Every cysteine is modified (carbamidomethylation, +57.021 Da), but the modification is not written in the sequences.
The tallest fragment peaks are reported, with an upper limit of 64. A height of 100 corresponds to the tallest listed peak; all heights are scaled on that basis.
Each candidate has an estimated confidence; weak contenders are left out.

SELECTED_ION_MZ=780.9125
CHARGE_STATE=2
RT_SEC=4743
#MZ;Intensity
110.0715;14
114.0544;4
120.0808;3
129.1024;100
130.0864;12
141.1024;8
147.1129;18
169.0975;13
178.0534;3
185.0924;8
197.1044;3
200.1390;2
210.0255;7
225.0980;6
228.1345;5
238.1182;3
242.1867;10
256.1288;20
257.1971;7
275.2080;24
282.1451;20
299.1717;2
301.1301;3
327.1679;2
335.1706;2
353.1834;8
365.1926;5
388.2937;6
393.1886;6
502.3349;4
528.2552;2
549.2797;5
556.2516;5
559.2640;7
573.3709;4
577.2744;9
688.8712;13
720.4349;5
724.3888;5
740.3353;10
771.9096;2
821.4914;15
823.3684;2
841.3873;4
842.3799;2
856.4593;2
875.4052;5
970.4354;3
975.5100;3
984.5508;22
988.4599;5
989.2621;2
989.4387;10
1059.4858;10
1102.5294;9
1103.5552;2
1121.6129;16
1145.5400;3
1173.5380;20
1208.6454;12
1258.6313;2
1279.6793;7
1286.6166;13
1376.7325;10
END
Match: (+42.01)-AAPASHYTFANLKK - near certain
PTMs: acetylation on the N-terminus
Chemical formula: C72H109N19O20
Bonds covered: 13 of 13
Protein match: Uncharacterized protein (LtaPh_0301400, A0A640KCN9)
Position in protein: 2-15
What each peak is:
110.0715: immonium H
114.0544: b1
120.0808: immonium F
129.1024: y1-H2O
130.0864: y1-NH3
141.1024: int AP-CO
147.1129: y1
169.0975: int AP
185.0924: b2
197.1044: int SH-CO
200.1390: int NL-CO
225.0980: int SH
228.1345: int NL
238.1182: int PAS-H2O
242.1867: int LK
256.1288: int PAS
257.1971: y2-H2O
275.2080: y2
282.1451: b3
299.1717: int ANL
301.1301: int HY
327.1679: int APAS
335.1706: b4-H2O
353.1834: b4
388.2937: y3
393.1886: int PASH
502.3349: y4
549.2797: a6
556.2516: int PASHY
559.2640: b6-H2O
573.3709: y5
577.2744: b6
688.8712: y12²⁺
720.4349: y6
724.3888: y13²⁺
740.3353: b7
771.9096: precursor-H2O²⁺
821.4914: y7
823.3684: b8-H2O
841.3873: b8
970.4354: b9-H2O
984.5508: y8
988.4599: b9
1059.4858: b10
1121.6129: y9
1145.5400: a11
1173.5380: b11
1208.6454: y10
1279.6793: y11
1286.6166: b12
1376.7325: y12

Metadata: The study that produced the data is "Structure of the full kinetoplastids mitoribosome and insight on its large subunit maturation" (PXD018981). Organisms in this study: Leishmania tarentolae and Trypanosoma cruzi cruzi. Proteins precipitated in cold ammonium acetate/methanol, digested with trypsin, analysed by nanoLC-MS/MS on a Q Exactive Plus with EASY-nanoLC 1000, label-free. Proteolysis: trypsin.